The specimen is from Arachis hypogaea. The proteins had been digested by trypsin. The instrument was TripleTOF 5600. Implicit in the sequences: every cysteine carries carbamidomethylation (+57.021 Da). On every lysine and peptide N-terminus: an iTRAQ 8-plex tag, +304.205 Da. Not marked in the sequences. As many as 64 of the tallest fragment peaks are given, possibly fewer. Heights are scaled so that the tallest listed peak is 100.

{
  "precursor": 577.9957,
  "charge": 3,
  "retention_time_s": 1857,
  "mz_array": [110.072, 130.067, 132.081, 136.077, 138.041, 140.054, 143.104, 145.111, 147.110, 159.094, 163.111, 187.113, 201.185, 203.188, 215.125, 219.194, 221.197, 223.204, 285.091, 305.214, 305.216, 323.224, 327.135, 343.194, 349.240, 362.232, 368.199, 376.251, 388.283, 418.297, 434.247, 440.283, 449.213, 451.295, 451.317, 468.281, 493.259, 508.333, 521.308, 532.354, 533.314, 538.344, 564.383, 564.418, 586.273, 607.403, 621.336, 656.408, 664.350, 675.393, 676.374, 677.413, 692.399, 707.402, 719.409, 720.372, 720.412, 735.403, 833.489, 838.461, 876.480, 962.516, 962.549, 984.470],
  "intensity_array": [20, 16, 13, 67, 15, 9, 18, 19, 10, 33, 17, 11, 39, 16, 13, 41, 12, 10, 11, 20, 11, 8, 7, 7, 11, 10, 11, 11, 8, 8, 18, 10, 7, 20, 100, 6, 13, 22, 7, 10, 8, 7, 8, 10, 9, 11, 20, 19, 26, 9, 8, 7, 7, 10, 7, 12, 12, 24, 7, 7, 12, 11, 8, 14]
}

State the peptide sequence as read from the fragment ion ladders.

A neutral mass of 1730.965 Da follows from the precursor at m/z 577.9957 with charge 3+.

y series from the C-terminal end, starting value H2O + H+ (19.018):
y1 451.317: +432.299 = K(+304.21)
y2 508.333: +57.016 = G
y3 607.403: +99.070 = V
From the end of the y ladder to the whole peptide (MH+): 1124.57 = a gap (residues unknown)

Reading the b ions from the N-terminus, with a proton (1.007) as the start:
b1 362.232: +361.225 = G with the terminal +304.21
b3 621.336: +259.104 = a gap that could be C(+57.02) + V, or M + Q
b4 720.412: +99.076 = V
b5 833.489: +113.077 = L/I
b6 962.516: +129.027 = E

Between the cleavages of b 962.516 and y 607.403, by the precursor mass: 163.06 = Y

The steps fix G[259.104 Da]VLEYVGK, where a mass stands for residues that they leave open. Any L could be I.

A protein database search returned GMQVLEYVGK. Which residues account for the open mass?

259.104: MQ, 259.099 by calculation
Total: 1730.985 Da calculated, 1730.965 Da from the precursor.

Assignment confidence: firm, 99%
Annotation: imm(Y) (136.077) | intact tag (305.214) | b1 (362.232) | y1 (451.317) | y2 (508.333) | y3 (607.403) | b3 (621.336) | a4 (692.399) | b4 (720.412) | b5 (833.489) | b6 (962.516)